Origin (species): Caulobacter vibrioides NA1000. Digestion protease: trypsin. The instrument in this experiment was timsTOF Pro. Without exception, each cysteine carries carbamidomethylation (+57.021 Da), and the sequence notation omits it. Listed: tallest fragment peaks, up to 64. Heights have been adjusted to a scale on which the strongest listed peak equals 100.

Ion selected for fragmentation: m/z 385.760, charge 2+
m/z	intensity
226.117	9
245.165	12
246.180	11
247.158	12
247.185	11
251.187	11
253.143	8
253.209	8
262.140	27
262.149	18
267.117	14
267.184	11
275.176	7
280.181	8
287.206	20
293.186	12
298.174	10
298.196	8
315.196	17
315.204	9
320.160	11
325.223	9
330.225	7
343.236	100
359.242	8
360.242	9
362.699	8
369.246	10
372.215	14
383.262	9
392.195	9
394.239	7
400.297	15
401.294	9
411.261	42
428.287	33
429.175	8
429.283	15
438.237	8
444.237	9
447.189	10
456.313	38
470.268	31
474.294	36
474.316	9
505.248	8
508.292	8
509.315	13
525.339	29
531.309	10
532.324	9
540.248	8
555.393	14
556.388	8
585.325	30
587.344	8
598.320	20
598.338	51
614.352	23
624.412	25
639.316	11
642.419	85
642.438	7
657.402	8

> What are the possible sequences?
#1 KSVIPVK	0.99

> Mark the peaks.
246.180 [y2], 287.206 [a3], 298.174 [b3-NH3], 315.204 [b3], 325.223 [y3-H2O], 343.236 [y3], 411.261 [b4-NH3], 428.287 [b4], 456.313 [y4], 525.339 [b5], 555.393 [y5], 624.412 [b6], 642.419 [y6]